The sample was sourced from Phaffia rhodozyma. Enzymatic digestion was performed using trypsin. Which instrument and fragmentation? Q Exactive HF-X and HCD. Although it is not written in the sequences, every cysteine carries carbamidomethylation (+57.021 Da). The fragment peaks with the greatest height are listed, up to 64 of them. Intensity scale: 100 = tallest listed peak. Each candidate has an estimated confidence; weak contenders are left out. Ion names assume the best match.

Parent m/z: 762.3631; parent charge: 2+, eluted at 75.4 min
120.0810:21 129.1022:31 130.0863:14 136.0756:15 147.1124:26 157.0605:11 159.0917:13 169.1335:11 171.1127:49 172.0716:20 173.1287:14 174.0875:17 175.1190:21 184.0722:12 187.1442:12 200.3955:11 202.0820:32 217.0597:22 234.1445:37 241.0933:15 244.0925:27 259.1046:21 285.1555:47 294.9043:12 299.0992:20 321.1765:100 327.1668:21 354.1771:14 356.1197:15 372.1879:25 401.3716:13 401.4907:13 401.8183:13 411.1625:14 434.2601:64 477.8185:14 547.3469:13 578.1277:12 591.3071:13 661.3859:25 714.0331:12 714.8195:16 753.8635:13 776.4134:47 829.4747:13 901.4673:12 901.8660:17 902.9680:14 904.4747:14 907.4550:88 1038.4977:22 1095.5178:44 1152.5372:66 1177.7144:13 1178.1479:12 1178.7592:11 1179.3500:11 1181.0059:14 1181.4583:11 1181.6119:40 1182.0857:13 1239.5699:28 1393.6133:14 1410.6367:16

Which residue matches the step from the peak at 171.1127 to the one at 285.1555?
The step is 114.0428; asparagine (N) has residue mass 114.0429 and matches it.

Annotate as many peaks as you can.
{"y(1)": 147.1124, "y(2)": 234.1445, "y(3)": 321.1765, "y(4)": 434.2601, "y(5)": 547.3469, "y(6)": 661.3859, "y(7)": 776.4134, "y(8)": 907.4550, "y(9)": 1038.4977, "y(10)": 1095.5178, "y(11)": 1152.5372, "y(12)": 1239.5699, "y(14)": 1410.6367, "b(2)": 171.1127, "b(3)": 285.1555, "b(4)": 372.1879, "y(1)-H2O": 129.1022, "y(1)-NH3": 130.0863, "y(14)-NH3": 1393.6133, "b(4)-H2O": 354.1771, "GN internal": 172.0716, "NS-CO internal": 174.0875, "NS-H2O internal": 184.0722, "NS internal": 202.0820, "GNS-H2O internal": 241.0933, "GNS internal": 259.1046}

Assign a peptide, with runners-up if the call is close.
{"IGNSGGMMDNILSSK": "99%"}

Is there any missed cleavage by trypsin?
No, none.

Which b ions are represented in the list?
b2, b3 and b4.

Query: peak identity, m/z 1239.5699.
m/z 1239.5699 is due to y(12), that is, the last 12 residues (SGGMMDNILSSK), charge 1+.

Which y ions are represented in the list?
y1, y2, y3, y4, y5, y6, y7, y8, y9, y10, y11, y12 and y14.